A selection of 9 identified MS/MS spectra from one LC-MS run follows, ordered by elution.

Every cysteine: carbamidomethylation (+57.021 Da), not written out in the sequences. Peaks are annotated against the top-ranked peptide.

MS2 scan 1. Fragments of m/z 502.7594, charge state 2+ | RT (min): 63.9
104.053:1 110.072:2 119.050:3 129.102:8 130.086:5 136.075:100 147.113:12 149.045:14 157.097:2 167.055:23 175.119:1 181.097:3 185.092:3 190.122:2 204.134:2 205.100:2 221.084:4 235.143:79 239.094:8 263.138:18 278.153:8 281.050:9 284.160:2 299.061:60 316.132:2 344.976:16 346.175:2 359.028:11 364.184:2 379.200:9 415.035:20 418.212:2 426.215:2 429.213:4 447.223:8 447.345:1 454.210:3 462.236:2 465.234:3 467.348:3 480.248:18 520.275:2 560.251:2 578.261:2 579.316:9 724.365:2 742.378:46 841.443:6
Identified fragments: 136.075 -> imm Y, 235.143 -> a2, 742.378 -> y6, 263.138 -> b2, 480.248 -> y4, 147.113 -> y1, 579.316 -> y5, 379.200 -> y3, 278.153 -> y2, 129.102 -> y1-H2O, 841.443 -> y7, 130.086 -> y1-NH3, 465.234 -> internal YVTT, 364.184 -> internal YVT, 346.175 -> internal YVT-H2O, 724.365 -> y6-H2O, 462.236 -> y4-H2O, 104.053 -> imm M
ID: YVYVTTMK [high]

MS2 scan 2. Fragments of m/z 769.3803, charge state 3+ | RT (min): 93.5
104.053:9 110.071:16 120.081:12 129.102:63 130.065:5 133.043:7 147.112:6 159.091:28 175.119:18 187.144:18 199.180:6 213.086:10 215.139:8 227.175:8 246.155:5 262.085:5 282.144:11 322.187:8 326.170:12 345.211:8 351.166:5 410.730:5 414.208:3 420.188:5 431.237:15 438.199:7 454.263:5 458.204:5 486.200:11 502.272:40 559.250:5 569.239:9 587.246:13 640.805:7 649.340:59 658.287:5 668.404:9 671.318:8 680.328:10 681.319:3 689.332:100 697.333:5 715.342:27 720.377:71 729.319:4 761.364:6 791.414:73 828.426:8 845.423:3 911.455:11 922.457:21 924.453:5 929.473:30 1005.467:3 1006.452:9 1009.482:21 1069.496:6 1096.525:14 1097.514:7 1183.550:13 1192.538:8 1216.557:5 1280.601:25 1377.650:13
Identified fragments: 689.332 -> y14++, 791.414 -> y8, 720.377 -> y7, 649.340 -> y6, 502.272 -> y5, 929.473 -> b8, 1280.601 -> y13, 922.457 -> y9, 1009.482 -> y10, 175.119 -> y1, 187.144 -> a2, 431.237 -> y4, 1096.525 -> y11, 1183.550 -> y12, 1377.650 -> y14, 587.246 -> internal PDICT, 120.081 -> imm F, 326.170 -> internal PDI, 282.144 -> internal PPS, 911.455 -> b8-H2O, 486.200 -> internal PDIC, 213.086 -> internal PD, 680.328 -> y14-H2O++, 104.053 -> imm M, 215.139 -> b2, 828.426 -> b7, 133.043 -> imm C(cam), 640.805 -> y13++, 246.155 -> y2, 262.085 -> internal CT, 454.263 -> internal LKPD, 414.208 -> y4-NH3
ID: TLKPDICTPPSSSMAAFANAAR [high]

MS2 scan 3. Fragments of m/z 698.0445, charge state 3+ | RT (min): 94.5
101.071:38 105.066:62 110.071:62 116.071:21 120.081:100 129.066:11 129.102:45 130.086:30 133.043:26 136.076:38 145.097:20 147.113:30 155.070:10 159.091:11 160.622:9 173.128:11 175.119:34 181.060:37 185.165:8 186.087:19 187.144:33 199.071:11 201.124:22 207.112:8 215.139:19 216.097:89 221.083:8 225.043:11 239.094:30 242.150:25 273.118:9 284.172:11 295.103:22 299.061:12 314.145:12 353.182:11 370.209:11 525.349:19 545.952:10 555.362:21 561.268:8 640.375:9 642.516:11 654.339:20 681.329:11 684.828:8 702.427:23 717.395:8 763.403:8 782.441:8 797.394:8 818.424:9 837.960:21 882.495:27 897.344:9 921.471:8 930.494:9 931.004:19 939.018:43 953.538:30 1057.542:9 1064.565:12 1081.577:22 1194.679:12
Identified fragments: 216.097 -> b2, 110.071 -> imm H, 129.102 -> y1-H2O, 939.018 -> y16++, 101.071 -> imm Q, 953.538 -> y8, 147.113 -> y1, 130.086 -> y1-NH3, 882.495 -> y7, 837.960 -> y14-NH3++, 931.004 -> y16-NH3++ 13C, 525.349 -> y4, 314.145 -> internal QGQ, 1194.679 -> y10, 1064.565 -> y9-NH3, 370.209 -> internal QQL, 284.172 -> y2, 199.071 -> b2-NH3, 273.118 -> b3, 930.494 -> y16-NH3++, 640.375 -> y5, 782.441 -> y13++, 717.395 -> y12-NH3++
ID: SQGQQLQQLQAELDKLHK [high]

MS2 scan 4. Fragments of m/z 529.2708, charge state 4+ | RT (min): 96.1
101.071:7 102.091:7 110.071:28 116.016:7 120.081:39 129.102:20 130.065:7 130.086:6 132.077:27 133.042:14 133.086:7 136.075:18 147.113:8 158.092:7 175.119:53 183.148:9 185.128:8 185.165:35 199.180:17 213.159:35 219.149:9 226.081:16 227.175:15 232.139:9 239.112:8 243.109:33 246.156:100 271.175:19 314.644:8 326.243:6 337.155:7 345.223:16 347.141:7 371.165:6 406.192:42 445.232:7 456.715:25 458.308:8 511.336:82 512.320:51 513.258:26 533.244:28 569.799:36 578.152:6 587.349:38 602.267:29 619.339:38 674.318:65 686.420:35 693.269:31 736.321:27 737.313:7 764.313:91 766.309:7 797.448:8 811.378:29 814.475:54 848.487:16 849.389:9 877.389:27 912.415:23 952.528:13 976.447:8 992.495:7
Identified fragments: 246.156 -> y2, 764.313 -> b6, 674.318 -> y7, 175.119 -> y1, 406.192 -> y8++, 120.081 -> imm F, 619.339 -> y12++, 569.799 -> y11++, 185.165 -> internal IV-CO, 213.159 -> internal IV, 243.109 -> internal GAN, 693.269 -> b5, 811.378 -> y8, 110.071 -> imm H, 533.244 -> b4, 877.389 -> b7, 736.321 -> a6, 513.258 -> y10++, 456.715 -> y9++, 912.415 -> y9, 199.180 -> internal LL-CO, 227.175 -> internal LL, 133.042 -> imm C(cam), 239.112 -> internal TH, 185.128 -> internal AI, 347.141 -> b5++, 158.092 -> y1-NH3, 326.243 -> internal IVL
ID: NRFDCAIVLLTHGANADAR [high]

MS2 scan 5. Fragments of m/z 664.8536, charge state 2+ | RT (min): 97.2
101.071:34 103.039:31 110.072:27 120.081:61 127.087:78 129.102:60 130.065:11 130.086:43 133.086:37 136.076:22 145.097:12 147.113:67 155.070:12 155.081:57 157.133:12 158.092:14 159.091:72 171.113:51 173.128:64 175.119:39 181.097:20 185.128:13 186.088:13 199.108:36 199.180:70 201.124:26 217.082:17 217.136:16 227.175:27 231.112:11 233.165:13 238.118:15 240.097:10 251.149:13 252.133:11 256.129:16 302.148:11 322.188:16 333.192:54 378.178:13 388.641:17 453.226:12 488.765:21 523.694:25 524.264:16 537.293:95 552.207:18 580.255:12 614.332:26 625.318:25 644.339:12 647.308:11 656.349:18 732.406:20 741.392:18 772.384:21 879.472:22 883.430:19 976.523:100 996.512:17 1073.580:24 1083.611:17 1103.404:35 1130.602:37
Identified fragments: 976.523 -> y8, 537.293 -> y9++, 127.087 -> internal PG-CO, 159.091 -> imm W, 147.113 -> y1, 120.081 -> imm F, 129.102 -> y1-H2O, 155.081 -> internal PG, 333.192 -> y2, 171.113 -> a2, 130.086 -> y1-NH3, 1130.602 -> y10, 199.108 -> b2, 101.071 -> imm Q, 614.332 -> y11++, 1073.580 -> y9, 879.472 -> y7, 488.765 -> y8++, 181.097 -> b2-H2O, 732.406 -> y6, 883.430 -> b9, 996.512 -> b10, 256.129 -> b3, 238.118 -> b3-H2O, 644.339 -> internal PFGTQI, 252.133 -> internal PGP, 302.148 -> internal PFG
ID: TPGPPFGTQIWK [high]

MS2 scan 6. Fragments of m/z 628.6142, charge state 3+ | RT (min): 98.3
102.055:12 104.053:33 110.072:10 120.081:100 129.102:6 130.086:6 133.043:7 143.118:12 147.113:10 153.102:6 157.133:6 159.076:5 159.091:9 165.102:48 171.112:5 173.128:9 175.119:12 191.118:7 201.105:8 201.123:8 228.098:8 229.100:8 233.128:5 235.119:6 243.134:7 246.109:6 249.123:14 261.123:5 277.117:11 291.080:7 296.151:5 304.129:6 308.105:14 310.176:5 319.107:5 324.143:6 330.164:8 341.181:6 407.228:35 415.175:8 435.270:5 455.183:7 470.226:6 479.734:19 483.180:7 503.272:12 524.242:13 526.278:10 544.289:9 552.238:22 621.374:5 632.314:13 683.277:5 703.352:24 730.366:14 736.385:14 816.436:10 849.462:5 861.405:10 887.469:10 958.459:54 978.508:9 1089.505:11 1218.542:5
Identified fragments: 120.081 -> imm F, 958.459 -> y7, 407.228 -> y3, 104.053 -> imm M, 552.238 -> internal PMWH, 479.734 -> y7++, 308.105 -> b2, 730.366 -> y5, 102.055 -> imm E, 1089.505 -> y8, 147.113 -> y1, 110.072 -> imm H, 861.405 -> y6, 526.278 -> y4-H2O, 173.128 -> internal SL-CO, 159.091 -> imm W, 544.289 -> y4, 229.100 -> internal MP, 228.098 -> internal SAS-H2O, 201.105 -> internal MP-CO, 201.123 -> internal SL, 330.164 -> internal SLE, 455.183 -> internal MWH, 133.043 -> imm C(cam), 243.134 -> internal LE, 235.119 -> internal HP, 130.086 -> y1-NH3, 246.109 -> internal SAS, 324.143 -> internal WH, 129.102 -> y1-H2O, 310.176 -> y2, 1218.542 -> y9, 233.128 -> internal PY-CO, 319.107 -> internal CSA, 159.076 -> internal SA, 296.151 -> internal WH-CO, 261.123 -> internal PY
ID: FCSASLEMPMWHPYK [high]

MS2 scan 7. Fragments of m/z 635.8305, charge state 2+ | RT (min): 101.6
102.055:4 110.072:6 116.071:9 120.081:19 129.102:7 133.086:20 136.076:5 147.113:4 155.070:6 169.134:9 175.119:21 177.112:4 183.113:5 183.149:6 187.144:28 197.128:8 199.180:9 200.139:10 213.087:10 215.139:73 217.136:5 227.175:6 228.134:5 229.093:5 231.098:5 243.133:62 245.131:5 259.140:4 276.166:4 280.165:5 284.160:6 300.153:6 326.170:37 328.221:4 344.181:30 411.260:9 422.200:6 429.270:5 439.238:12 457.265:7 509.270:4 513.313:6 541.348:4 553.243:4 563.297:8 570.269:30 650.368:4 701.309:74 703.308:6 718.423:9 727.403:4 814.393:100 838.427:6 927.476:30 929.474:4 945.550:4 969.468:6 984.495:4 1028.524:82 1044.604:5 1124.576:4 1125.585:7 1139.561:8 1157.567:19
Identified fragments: 814.393 -> y6, 1028.524 -> y8, 701.309 -> y5, 215.139 -> a2, 243.133 -> b2, 326.170 -> b3-H2O, 344.181 -> b3, 927.476 -> y7, 570.269 -> y4, 175.119 -> y1, 1157.567 -> y9, 213.087 -> internal ET-H2O, 199.180 -> internal IL-CO, 1139.561 -> y9-H2O, 457.265 -> b4, 227.175 -> internal IL, 422.200 -> y3-NH3, 245.131 -> internal LM, 231.098 -> internal ET, 217.136 -> internal LM-CO, 136.076 -> imm Y, 429.270 -> a4, 259.140 -> y2-NH3, 328.221 -> internal TIL, 276.166 -> y2, 553.243 -> y4-NH3, 102.055 -> imm E
ID: IETILMMYTR [high]

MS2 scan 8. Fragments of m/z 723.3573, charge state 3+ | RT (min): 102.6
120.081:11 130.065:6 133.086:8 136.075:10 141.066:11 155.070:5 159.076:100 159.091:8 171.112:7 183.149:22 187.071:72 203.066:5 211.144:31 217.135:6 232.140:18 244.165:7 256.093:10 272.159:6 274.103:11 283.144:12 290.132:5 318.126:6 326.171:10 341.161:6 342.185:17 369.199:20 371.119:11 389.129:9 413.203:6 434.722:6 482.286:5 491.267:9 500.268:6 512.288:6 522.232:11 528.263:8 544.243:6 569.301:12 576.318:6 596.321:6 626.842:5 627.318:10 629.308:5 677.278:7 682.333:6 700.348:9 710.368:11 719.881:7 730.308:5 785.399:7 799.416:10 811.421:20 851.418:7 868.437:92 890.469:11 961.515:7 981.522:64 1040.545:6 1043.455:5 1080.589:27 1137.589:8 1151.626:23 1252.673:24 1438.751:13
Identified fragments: 159.076 -> a2, 868.437 -> y8, 187.071 -> b2, 981.522 -> y9, 211.144 -> internal PL, 1080.589 -> y10, 1252.673 -> y12, 1151.626 -> y11, 183.149 -> internal PL-CO, 811.421 -> y7, 369.199 -> y3, 232.140 -> y2, 342.185 -> internal PLM, 1438.751 -> y13, 710.368 -> y6, 371.119 -> b4-H2O, 890.469 -> y16++, 274.103 -> b3, 326.171 -> internal DPL, 256.093 -> b3-H2O, 700.348 -> internal PLMWTA, 389.129 -> b4, 491.267 -> y9++, 528.263 -> internal PLMW, 159.091 -> imm W, 719.881 -> y13++, 171.112 -> internal AV, 785.399 -> y14++, 851.418 -> y8-NH3, 272.159 -> internal TAV, 434.722 -> y8++, 413.203 -> internal SDPL, 318.126 -> internal MW, 576.318 -> y11++, 596.321 -> y5, 203.066 -> internal SD, 730.308 -> b7, 626.842 -> y12++, 629.308 -> internal PLMWT, 290.132 -> internal MW-CO, 482.286 -> y4
ID: DASDPLMWTAVIGTNNIHGR [high]

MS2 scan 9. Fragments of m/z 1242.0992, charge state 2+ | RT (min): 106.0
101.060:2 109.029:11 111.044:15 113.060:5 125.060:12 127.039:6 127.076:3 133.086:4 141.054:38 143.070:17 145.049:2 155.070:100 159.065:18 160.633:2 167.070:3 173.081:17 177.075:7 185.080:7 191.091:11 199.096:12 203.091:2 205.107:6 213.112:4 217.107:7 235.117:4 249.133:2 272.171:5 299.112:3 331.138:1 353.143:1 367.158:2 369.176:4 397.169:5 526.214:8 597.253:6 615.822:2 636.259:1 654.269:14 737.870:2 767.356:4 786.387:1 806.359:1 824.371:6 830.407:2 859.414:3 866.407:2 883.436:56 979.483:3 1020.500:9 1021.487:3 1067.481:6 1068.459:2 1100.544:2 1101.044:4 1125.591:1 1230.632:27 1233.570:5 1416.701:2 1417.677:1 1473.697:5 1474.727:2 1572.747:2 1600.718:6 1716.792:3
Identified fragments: 883.436 -> y9, 1230.632 -> y12, 654.269 -> b7, 1020.500 -> y10, 526.214 -> b5, 824.371 -> b9, 597.253 -> b6, 1067.481 -> b11, 272.171 -> y2, 397.169 -> b4, 1233.570 -> prec-NH3++, 1101.044 -> y21++ 13C, 767.356 -> b8, 369.176 -> a4, 979.483 -> y19++, 1100.544 -> y21++, 1416.701 -> y13, 866.407 -> y9-NH3, 615.822 -> y12++, 830.407 -> y15++, 636.259 -> b7-H2O, 806.359 -> b9-H2O, 786.387 -> y8
ID: (pyro)-QGDLEAGLGWGWPLHPGSNQGAPR [high]

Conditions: The sample was taken from Homo sapiens. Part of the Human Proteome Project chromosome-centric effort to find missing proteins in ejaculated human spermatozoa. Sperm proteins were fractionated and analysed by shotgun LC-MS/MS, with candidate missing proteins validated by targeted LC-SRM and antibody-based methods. Conditions of this sample: material: ejaculated spermatozoa. Enzyme: trypsin. Fragmentation method: HCD.